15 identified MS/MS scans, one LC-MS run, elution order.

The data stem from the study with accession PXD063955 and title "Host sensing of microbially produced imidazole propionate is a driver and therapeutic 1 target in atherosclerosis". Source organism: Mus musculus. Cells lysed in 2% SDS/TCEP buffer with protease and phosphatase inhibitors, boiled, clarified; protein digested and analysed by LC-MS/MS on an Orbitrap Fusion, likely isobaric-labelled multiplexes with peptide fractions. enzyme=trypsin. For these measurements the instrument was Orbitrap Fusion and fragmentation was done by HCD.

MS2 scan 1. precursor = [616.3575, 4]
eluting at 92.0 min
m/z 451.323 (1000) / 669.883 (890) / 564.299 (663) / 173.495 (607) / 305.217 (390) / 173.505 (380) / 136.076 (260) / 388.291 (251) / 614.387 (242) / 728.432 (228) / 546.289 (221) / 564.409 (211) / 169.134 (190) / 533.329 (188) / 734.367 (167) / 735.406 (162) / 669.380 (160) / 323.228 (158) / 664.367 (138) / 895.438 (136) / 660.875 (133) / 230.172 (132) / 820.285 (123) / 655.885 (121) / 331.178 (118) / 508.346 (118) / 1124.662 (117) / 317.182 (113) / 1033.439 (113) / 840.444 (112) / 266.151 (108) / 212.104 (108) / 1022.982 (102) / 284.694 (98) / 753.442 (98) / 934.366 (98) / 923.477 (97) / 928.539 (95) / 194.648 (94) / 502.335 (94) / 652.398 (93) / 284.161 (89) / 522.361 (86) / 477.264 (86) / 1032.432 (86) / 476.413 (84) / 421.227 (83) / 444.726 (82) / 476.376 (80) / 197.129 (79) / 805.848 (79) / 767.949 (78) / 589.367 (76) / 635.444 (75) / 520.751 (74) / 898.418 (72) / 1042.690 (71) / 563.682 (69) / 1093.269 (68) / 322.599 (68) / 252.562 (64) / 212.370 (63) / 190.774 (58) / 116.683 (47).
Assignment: (tmtpro)-GDSPASSK(tmtpro)PVSINYK(tmtpro)
Reliability: secure, 99%
Could also be: none close
Calculated monoisotopic mass: 2461.3998 Da | Intensity explained: 42% | Precursor neutral mass: 2461.401 Da | Residues whose order the peaks leave open: G1-D2, P4-K8, P9-V10, S11-I12
Labelled peaks: 136.08 [imm. Y]; 266.15 [internal-PVS-H2O]; 284.16 [internal-PVS]; 305.22 [whole tag]; 451.32 [y1]; 477.26 [b2]; 546.29 [b3-H2O]; 564.30 [b3]; 614.39 [y2]; 660.88 [b8-H2O^2]; 669.88 [b8^2]; 728.43 [y3]; 767.95 [b10^2]; 1124.66 [y7]

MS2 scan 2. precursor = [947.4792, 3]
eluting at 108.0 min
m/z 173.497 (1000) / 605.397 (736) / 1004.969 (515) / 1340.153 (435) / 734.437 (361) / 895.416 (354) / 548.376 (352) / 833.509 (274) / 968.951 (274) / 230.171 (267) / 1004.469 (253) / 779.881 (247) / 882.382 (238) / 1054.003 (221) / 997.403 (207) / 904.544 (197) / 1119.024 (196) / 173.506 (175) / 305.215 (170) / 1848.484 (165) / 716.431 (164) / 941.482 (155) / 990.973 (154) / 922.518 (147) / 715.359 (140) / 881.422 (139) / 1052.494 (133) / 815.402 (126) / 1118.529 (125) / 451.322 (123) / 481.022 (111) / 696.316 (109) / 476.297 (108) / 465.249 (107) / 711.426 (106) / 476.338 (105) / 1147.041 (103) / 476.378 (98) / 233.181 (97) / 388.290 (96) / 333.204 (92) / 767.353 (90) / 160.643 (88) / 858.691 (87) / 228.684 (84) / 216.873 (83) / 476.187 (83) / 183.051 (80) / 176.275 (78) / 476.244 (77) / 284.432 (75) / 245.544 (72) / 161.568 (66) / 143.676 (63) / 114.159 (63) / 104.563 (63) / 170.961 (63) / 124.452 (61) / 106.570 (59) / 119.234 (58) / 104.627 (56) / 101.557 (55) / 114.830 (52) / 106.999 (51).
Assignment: (tmtpro)-C(cam)C(cam)AADDK(tmtpro)EAC(cam)FAVEGPK(tmtpro)
Reliability: secure, 99%
Could also be: none close
Calculated monoisotopic mass: 2839.4125 Da | Intensity explained: 55% | Precursor neutral mass: 2839.416 Da | Residues whose order the peaks leave open: C2-A3
Labelled peaks: 305.22 [whole tag]; 451.32 [y1]; 465.25 [b1]; 548.38 [y2]; 605.40 [y3]; 696.32 [b3]; 715.36 [b7^2]; 716.43 [y4-H2O]; 734.44 [y4]; 767.35 [b4]; 779.88 [b8^2]; 815.40 [b9^2]; 833.51 [y5]; 882.38 [b5]; 895.42 [b10^2]; 904.54 [y6]; 922.52 [y11^2]; 941.48 [parent-H2O^3]; 968.95 [b11^2]; 997.40 [b6]; 1004.47 [b12^2]; 1004.97 [b12^2+i]; 1054.00 [b13^2]; 1118.53 [b14^2]; 1119.02 [b14^2+i]; 1147.04 [b15^2]

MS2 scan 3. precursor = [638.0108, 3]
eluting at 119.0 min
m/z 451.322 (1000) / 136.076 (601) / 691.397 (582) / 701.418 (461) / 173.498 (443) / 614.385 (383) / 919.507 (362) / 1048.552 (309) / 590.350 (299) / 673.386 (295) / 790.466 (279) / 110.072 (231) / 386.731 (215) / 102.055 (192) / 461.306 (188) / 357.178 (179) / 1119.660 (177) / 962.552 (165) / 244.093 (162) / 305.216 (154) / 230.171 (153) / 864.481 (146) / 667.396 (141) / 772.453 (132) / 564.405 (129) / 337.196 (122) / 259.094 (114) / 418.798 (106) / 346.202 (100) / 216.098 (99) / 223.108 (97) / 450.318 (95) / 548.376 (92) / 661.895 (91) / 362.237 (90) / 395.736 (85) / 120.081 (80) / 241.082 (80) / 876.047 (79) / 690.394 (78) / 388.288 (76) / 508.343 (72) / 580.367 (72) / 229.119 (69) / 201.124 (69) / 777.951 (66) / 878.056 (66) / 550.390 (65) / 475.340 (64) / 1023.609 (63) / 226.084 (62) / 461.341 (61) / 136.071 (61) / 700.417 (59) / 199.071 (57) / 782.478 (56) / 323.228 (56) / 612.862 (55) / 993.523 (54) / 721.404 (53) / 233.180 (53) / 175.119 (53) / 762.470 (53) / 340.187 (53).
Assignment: (tmtpro)-GVETVEEYSYK(tmtpro)
Reliability: secure, 99%
Could also be: none close
Calculated monoisotopic mass: 1911.0123 Da | Intensity explained: 58% | Precursor neutral mass: 1911.011 Da | Residues whose order the peaks leave open: none
Labelled peaks: 102.06 [imm. E]; 136.08 [imm. Y]; 201.12 [internal-TV]; 229.12 [internal-VE]; 241.08 [internal-EE-H2O]; 259.09 [internal-EE]; 305.22 [whole tag]; 362.24 [b1]; 451.32 [y1]; 461.31 [b2]; 590.35 [b3]; 614.39 [y2]; 673.39 [b4-H2O]; 691.40 [b4]; 701.42 [y3]; 762.47 [a5]; 772.45 [b5-H2O]; 790.47 [b5]; 864.48 [y4]; 919.51 [b6]; 993.52 [y5]; 1048.55 [b7]

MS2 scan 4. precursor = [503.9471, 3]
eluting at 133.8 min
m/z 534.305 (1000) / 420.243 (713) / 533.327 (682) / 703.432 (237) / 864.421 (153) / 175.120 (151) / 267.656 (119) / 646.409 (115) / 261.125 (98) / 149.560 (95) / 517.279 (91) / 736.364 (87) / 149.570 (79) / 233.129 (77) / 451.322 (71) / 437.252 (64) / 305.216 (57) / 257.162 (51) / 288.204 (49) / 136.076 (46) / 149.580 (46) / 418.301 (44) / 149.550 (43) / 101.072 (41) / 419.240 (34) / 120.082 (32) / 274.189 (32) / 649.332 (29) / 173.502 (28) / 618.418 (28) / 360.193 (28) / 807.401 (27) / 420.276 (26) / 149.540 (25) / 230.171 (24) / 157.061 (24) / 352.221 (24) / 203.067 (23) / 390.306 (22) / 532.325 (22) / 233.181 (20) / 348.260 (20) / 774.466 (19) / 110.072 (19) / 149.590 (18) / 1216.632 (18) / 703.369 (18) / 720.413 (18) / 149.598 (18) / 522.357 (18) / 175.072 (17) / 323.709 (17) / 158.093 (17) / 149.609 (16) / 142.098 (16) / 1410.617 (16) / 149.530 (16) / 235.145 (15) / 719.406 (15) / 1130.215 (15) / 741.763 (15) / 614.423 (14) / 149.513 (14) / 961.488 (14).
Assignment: (tmtpro)-DILGASDPYVR
Reliability: secure, 99%
Could also be: none close
Calculated monoisotopic mass: 1508.8159 Da | Intensity explained: 79% | Precursor neutral mass: 1508.819 Da | Residues whose order the peaks leave open: none
Labelled peaks: 136.08 [imm. Y]; 158.09 [y1-NH3]; 175.07 [internal-SD-CO]; 175.12 [y1]; 203.07 [internal-SD]; 233.13 [internal-PY-CO]; 257.16 [y2-NH3]; 261.13 [internal-PY]; 267.66 [y4^2]; 274.19 [y2]; 305.22 [whole tag]; 360.19 [internal-PYV]; 419.24 [y3-H2O]; 420.24 [b1]; 437.25 [y3]; 517.28 [y4-NH3]; 533.33 [b2]; 534.31 [y4]; 618.42 [a3]; 646.41 [b3]; 649.33 [y5]; 703.43 [b4]; 736.36 [y6]; 774.47 [b5]; 807.40 [y7]; 864.42 [y8]

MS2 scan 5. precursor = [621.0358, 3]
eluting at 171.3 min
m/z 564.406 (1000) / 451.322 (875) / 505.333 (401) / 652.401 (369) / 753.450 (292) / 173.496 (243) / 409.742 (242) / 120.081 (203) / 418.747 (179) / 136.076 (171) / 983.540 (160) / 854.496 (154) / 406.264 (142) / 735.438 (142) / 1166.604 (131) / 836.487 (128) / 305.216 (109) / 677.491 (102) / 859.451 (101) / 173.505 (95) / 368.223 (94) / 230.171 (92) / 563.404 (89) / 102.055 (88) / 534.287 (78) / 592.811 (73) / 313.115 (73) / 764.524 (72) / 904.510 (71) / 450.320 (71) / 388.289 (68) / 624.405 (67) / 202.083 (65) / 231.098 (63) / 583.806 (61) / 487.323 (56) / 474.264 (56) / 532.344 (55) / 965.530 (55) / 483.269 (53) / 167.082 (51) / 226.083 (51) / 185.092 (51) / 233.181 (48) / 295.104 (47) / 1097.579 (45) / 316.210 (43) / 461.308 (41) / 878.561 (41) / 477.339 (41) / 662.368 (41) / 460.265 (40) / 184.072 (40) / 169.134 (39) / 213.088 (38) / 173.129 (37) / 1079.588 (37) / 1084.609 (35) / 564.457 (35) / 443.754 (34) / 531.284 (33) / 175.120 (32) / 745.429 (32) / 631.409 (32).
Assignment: (tmtpro)-TVFTTENSILK(tmtpro)
Reliability: secure, 99%
Could also be: none close
Calculated monoisotopic mass: 1860.0854 Da | Intensity explained: 64% | Precursor neutral mass: 1860.086 Da | Residues whose order the peaks leave open: none
Labelled peaks: 102.06 [imm. E]; 120.08 [imm. F]; 184.07 [internal-NS-H2O]; 202.08 [internal-NS]; 213.09 [internal-TE-H2O]; 231.10 [internal-TE]; 305.22 [whole tag]; 406.26 [b1]; 451.32 [y1]; 477.34 [a2]; 487.32 [b2-H2O]; 505.33 [b2]; 564.41 [y2]; 624.41 [a3]; 652.40 [b3]; 677.49 [y3]; 735.44 [b4-H2O]; 753.45 [b4]; 764.52 [y4]; 836.49 [b5-H2O]; 854.50 [b5]; 878.56 [y5]; 965.53 [b6-H2O]; 983.54 [b6]; 1097.58 [b7]; 1166.60 [b8-H2O]

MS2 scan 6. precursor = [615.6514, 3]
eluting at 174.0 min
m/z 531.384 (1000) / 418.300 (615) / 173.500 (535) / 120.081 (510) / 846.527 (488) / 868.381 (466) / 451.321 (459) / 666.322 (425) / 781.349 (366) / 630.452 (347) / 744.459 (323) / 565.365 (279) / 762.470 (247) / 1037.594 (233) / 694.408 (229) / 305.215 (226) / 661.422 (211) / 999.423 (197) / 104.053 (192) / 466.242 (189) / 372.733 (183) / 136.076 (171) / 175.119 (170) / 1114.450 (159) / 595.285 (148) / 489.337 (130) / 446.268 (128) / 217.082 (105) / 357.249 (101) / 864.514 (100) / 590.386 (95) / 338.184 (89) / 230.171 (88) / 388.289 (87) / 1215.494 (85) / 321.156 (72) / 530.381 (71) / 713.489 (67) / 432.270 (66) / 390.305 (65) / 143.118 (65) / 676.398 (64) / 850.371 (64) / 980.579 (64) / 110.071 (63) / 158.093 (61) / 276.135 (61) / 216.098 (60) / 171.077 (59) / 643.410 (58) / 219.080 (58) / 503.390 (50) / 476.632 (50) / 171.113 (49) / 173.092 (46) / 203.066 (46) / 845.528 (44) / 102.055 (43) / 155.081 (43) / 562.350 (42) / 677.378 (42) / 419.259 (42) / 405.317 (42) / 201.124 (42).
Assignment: (tmtpro)-LLVTDMSDAEQYR
Reliability: secure, 99%
Could also be: none close
Calculated monoisotopic mass: 1843.9311 Da | Intensity explained: 55% | Precursor neutral mass: 1843.932 Da | Residues whose order the peaks leave open: none
Labelled peaks: 102.06 [imm. E]; 104.05 [imm. M]; 136.08 [imm. Y]; 158.09 [y1-NH3]; 175.12 [y1]; 201.12 [internal-VT]; 203.07 [internal-SD]; 217.08 [internal-TD]; 219.08 [internal-MS]; 305.22 [whole tag]; 321.16 [y2-NH3]; 338.18 [y2]; 390.31 [a1]; 418.30 [b1]; 466.24 [y3]; 503.39 [a2]; 531.38 [b2]; 595.29 [y4]; 630.45 [b3]; 666.32 [y5]; 713.49 [b4-H2O]; 781.35 [y6]; 846.53 [b5]; 850.37 [y7-H2O]; 868.38 [y7]; 999.42 [y8]; 1114.45 [y9]; 1215.49 [y10]

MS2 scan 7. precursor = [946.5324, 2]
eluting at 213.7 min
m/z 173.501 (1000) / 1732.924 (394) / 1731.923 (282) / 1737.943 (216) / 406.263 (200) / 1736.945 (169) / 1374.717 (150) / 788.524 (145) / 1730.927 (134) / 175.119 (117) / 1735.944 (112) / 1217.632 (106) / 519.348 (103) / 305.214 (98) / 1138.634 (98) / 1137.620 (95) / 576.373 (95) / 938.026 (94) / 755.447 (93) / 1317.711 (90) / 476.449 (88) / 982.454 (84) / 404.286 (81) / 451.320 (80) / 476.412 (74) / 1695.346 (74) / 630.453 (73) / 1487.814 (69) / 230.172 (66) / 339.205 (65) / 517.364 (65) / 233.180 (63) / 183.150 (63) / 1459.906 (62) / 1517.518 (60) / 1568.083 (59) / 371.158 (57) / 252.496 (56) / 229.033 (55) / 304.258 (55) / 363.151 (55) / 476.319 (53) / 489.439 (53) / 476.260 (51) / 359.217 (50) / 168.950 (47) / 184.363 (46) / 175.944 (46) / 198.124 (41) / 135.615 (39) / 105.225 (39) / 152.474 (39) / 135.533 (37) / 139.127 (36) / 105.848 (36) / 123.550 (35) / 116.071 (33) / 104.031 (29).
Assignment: (tmtpro)-TIGVSNFNPLQIER
Reliability: probable, 90%
Could also be: none close
Calculated monoisotopic mass: 1891.0488 Da | Intensity explained: 19% | Precursor neutral mass: 1891.050 Da | Residues whose order the peaks leave open: S5-N8, P9-E13
Labelled peaks: 175.12 [y1]; 305.21 [whole tag]; 406.26 [b1]; 519.35 [b2]; 576.37 [b3]; 755.45 [y6]; 938.03 [parent-NH3^2]; 1137.62 [b8]; 1138.63 [b8+i]; 1217.63 [y10]

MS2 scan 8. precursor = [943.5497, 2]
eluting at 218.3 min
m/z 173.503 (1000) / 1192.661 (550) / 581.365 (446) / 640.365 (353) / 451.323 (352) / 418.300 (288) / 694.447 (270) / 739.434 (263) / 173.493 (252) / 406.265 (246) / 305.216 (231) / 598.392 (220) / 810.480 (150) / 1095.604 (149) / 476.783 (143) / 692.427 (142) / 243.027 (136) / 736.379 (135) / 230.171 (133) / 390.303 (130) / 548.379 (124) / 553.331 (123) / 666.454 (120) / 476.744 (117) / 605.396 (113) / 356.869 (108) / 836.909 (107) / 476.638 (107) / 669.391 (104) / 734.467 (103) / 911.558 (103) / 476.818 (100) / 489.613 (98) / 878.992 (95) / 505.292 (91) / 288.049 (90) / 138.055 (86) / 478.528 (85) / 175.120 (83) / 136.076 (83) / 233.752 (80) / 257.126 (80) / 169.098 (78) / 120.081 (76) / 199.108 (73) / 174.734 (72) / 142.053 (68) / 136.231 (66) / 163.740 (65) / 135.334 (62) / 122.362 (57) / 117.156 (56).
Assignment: (tmtpro)-LYLPPSTPDFK(tmtpro)
Reliability: secure, 99%
Could also be: none close
Calculated monoisotopic mass: 1885.0846 Da | Intensity explained: 36% | Precursor neutral mass: 1885.085 Da | Residues whose order the peaks leave open: P5-T7, P8-D9
Labelled peaks: 120.08 [imm. F]; 136.08 [imm. Y]; 305.22 [whole tag]; 390.30 [a1]; 418.30 [b1]; 451.32 [y1]; 581.37 [b2]; 598.39 [y2]; 666.45 [a3]; 694.45 [b3]; 810.48 [y4]; 1095.60 [y7]; 1192.66 [y8]

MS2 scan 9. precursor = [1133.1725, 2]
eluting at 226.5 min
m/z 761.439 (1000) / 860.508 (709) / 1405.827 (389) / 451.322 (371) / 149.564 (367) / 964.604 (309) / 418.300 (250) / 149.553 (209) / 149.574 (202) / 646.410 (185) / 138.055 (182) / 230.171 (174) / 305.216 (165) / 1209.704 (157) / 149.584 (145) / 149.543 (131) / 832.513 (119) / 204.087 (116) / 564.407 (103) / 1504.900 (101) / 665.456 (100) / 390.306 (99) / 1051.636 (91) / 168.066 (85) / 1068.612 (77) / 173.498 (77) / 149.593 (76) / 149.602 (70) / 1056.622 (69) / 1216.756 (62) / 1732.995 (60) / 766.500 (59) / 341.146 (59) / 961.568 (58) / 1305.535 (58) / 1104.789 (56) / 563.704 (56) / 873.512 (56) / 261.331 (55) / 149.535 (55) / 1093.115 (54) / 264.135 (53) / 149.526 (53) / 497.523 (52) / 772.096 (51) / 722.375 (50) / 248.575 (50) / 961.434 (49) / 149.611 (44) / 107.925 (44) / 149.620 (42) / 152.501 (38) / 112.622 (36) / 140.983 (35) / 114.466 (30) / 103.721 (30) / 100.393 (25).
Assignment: (tmtpro)-ILDDVPVGTSPTTTLK(tmtpro)
Reliability: probable, 90%
Could also be: none close
Calculated monoisotopic mass: 2264.3125 Da | Intensity explained: 57% | Precursor neutral mass: 2264.330 Da | Residues whose order the peaks leave open: L2-D3, P6-V7, G8-T9, P11-T12
Labelled peaks: 305.22 [whole tag]; 390.31 [a1]; 418.30 [b1]; 451.32 [y1]; 564.41 [y2]; 646.41 [b3]; 665.46 [y3]; 761.44 [b4]; 766.50 [y4]; 832.51 [a5]; 860.51 [b5]; 964.60 [y6]; 1051.64 [y7]; 1056.62 [b7]; 1209.70 [y9]; 1405.83 [y11]; 1504.90 [y12]

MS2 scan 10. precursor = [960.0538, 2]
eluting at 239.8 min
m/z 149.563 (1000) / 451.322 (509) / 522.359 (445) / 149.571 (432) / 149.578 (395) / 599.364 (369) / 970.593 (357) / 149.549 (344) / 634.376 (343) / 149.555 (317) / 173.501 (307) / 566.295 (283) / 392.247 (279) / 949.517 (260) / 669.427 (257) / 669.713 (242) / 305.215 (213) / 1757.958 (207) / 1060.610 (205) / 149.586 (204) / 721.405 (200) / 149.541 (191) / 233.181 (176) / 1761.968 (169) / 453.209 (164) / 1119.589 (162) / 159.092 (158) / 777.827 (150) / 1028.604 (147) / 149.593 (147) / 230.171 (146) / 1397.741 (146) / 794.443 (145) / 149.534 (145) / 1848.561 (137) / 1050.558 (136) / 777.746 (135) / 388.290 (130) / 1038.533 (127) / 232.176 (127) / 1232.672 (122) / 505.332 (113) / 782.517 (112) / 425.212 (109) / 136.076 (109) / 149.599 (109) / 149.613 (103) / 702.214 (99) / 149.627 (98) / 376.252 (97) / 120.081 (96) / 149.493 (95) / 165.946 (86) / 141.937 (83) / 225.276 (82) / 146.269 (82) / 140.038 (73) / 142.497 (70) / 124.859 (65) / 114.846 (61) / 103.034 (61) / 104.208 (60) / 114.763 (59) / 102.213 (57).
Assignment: (tmtpro)-SLESLDTSLFAK(tmtpro)
Reliability: secure, 99%
Could also be: none close
Calculated monoisotopic mass: 1918.0908 Da | Intensity explained: 31% | Precursor neutral mass: 1918.093 Da | Residues whose order the peaks leave open: L5-D6
Labelled peaks: 120.08 [imm. F]; 305.22 [whole tag]; 392.25 [b1]; 451.32 [y1]; 505.33 [b2]; 522.36 [y2]; 634.38 [b3]; 669.43 [y3]; 721.41 [b4]; 782.52 [y4]; 949.52 [b6]; 970.59 [y6]; 1050.56 [b7]; 1119.59 [b8-H2O]; 1232.67 [b9-H2O]; 1397.74 [b10]

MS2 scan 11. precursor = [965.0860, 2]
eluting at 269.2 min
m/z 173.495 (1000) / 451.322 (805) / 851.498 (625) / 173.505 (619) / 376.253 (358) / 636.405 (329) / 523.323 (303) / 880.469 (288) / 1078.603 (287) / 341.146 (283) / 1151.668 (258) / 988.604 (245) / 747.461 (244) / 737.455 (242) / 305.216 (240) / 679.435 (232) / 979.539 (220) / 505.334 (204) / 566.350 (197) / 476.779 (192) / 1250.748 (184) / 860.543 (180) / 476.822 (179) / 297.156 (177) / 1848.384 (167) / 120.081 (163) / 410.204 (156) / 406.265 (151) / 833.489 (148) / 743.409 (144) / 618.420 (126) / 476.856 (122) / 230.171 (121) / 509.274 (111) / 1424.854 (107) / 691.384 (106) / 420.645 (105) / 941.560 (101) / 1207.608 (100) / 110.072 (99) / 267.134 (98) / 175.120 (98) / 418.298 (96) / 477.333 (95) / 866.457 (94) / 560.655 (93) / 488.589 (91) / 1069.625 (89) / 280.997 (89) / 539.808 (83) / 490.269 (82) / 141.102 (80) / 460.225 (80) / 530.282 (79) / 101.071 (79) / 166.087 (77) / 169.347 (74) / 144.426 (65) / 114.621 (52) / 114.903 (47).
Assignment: (tmtpro)-TVLELQYVLDK(tmtpro)
Reliability: secure, 99%
Could also be: none close
Calculated monoisotopic mass: 1928.1480 Da | Intensity explained: 31% | Precursor neutral mass: 1928.157 Da | Residues whose order the peaks leave open: none
Labelled peaks: 101.07 [imm. Q]; 305.22 [whole tag]; 406.27 [b1]; 451.32 [y1]; 477.33 [a2]; 505.33 [b2]; 566.35 [y2]; 618.42 [b3]; 679.44 [y3]; 747.46 [b4]; 860.54 [b5]; 941.56 [y5]; 988.60 [b6]; 1069.63 [y6]; 1151.67 [b7]; 1250.75 [b8]; 1424.85 [y9]

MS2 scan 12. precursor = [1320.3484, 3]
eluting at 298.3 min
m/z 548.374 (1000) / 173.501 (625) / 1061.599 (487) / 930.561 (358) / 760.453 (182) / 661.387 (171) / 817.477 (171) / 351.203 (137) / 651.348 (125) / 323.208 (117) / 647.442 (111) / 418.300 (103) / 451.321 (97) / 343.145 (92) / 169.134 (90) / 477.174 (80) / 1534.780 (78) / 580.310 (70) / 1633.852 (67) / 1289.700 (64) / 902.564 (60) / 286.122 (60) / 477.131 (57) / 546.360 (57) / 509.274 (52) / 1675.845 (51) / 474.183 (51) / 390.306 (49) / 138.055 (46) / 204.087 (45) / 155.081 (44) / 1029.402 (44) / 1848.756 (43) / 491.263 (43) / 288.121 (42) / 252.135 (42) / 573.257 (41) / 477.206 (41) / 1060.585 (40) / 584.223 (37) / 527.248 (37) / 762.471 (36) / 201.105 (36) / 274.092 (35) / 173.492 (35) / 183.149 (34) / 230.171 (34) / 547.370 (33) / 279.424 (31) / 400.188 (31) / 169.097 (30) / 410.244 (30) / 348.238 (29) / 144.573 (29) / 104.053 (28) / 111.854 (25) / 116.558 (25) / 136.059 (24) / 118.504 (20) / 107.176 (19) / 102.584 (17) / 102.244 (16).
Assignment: (tmtpro)-IQDVGLMPMGGMVPGPVSAAAPASEAAEEEDVPK(tmtpro)
Reliability: probable, 90%
Could also be: none close
Calculated monoisotopic mass: 3958.0023 Da | Intensity explained: 65% | Precursor neutral mass: 3958.023 Da | Residues whose order the peaks leave open: P8-M9, G10-M12, P14-A21, P22-E30
Labelled peaks: 104.05 [imm. M]; 155.08 [internal-PG]; 169.10 [internal-AP]; 252.14 [internal-PGP]; 286.12 [internal-PMG]; 288.12 [internal-ASE]; 343.15 [internal-PMGG]; 351.20 [internal-VPGP]; 390.31 [a1]; 418.30 [b1]; 451.32 [y1]; 474.18 [internal-PMGGM]; 509.27 [internal-PGPVSA]; 527.25 [internal-PASEAA]; 546.36 [b2]; 548.37 [y2]; 573.26 [internal-PMGGMV]; 647.44 [y3]; 661.39 [b3]; 760.45 [b4]; 762.47 [y4]; 817.48 [b5]; 902.56 [a6]; 930.56 [b6]; 1061.60 [b7]; 1289.70 [b9]; 1534.78 [b12]; 1633.85 [b13]; 1675.85 [y13]

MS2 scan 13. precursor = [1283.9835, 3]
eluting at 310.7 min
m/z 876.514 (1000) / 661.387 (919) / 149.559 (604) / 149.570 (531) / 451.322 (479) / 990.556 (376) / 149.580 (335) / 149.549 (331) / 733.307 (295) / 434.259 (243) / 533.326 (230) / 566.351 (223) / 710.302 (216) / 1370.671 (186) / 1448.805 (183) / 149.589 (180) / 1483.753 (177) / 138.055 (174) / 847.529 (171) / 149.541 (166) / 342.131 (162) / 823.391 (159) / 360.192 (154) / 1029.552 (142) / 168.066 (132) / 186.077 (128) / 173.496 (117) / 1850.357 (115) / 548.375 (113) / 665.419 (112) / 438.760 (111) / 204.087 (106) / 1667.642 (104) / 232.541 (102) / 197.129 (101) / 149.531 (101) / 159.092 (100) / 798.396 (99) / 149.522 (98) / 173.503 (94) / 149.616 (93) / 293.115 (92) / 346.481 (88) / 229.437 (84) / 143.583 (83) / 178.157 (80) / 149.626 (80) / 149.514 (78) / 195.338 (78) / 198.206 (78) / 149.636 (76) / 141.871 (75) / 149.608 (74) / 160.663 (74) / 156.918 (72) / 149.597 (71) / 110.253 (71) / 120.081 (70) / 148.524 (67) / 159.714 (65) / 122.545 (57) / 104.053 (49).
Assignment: (tmtpro)-EVQPPSSPEDIPVYEEDWPTFLNPNVDK(tmtpro)
Reliability: probable, 90%
Could also be: none close
Calculated monoisotopic mass: 3848.9282 Da | Intensity explained: 49% | Precursor neutral mass: 3848.929 Da | Residues whose order the peaks leave open: P4-S7, P8-D10, P12-W18, P19-L22, P24-N25
Labelled peaks: 120.08 [imm. F]; 159.09 [imm. W]; 197.13 [internal-PV]; 293.12 [internal-YE]; 342.13 [internal-PED]; 360.19 [internal-PVY]; 434.26 [b1]; 438.76 [y5^2]; 451.32 [y1]; 533.33 [b2]; 566.35 [y2]; 661.39 [b3]; 665.42 [y3]; 733.31 [internal-PVYEED]; 876.51 [y5]; 990.56 [y6]; 1029.55 [b7]; 1370.67 [b10]; 1448.81 [y10]; 1483.75 [b11]

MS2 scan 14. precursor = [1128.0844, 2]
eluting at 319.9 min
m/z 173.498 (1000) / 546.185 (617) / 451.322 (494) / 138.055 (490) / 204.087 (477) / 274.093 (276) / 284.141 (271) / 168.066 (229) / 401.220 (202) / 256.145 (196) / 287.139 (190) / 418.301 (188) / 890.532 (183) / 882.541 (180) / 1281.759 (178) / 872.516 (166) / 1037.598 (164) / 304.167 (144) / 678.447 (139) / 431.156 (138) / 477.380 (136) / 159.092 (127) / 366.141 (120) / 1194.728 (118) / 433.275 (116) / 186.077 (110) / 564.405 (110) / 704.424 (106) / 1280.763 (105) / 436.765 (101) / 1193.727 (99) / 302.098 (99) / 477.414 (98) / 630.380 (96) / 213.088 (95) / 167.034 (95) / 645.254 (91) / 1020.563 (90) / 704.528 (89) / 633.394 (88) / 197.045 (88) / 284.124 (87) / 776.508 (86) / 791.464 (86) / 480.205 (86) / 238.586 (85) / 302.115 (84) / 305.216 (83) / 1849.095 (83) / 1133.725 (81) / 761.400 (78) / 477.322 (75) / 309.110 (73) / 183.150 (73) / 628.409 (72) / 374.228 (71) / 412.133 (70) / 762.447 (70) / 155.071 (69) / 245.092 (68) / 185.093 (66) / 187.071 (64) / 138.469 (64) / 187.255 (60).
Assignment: (tmtpro)-GALSASVFSEGQTLDSPWV
Reliability: probable, 90%
Could also be: none close
Calculated monoisotopic mass: 2254.1442 Da | Intensity explained: 15% | Precursor neutral mass: 2254.154 Da | Residues whose order the peaks leave open: G1-A2, L3-S4, S9-S16, W18-V19
Labelled peaks: 159.09 [imm. W]; 304.17 [y2]; 305.22 [whole tag]; 401.22 [y3]; 433.28 [b2]; 633.39 [b4]; 704.42 [b5]; 791.46 [b6]; 872.52 [b7-H2O]; 890.53 [b7]; 1037.60 [b8]

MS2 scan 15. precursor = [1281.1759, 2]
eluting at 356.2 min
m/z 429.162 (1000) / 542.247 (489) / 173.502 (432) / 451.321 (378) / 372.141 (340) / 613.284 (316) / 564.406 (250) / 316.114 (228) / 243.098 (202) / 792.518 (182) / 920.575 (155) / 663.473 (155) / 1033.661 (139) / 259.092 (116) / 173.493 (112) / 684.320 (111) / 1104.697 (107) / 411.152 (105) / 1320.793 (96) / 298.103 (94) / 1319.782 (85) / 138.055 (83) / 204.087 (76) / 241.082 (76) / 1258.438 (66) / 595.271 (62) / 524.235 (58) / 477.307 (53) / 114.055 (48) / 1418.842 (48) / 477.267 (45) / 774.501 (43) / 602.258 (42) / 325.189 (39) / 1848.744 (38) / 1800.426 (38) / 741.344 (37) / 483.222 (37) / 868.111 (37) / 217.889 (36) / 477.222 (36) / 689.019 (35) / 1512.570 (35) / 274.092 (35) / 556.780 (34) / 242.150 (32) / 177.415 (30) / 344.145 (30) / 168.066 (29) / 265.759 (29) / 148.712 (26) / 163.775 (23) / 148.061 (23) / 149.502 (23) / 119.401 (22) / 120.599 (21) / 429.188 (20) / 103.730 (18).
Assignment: (ac)-AEEGIAAGGVMDVNTALQEVLK(tmtpro)
Reliability: secure, 99%
Could also be: none close
Calculated monoisotopic mass: 2560.3379 Da | Intensity explained: 75% | Precursor neutral mass: 2560.337 Da | Residues whose order the peaks leave open: G9-V13, N14-T15
Labelled peaks: 114.06 [b1]; 241.08 [internal-EE-H2O]; 242.15 [internal-LQ]; 243.10 [b2]; 259.09 [internal-EE]; 298.10 [internal-EEG-H2O]; 316.11 [internal-EEG]; 344.15 [a3]; 372.14 [b3]; 411.15 [b4-H2O]; 429.16 [b4]; 451.32 [y1]; 524.24 [b5-H2O]; 542.25 [b5]; 564.41 [y2]; 595.27 [b6-H2O]; 613.28 [b6]; 663.47 [y3]; 684.32 [b7]; 741.34 [b8]; 774.50 [y4-H2O]; 792.52 [y4]; 920.58 [y5]; 1033.66 [y6]; 1104.70 [y7]; 1319.78 [y9]; 1320.79 [y9+i]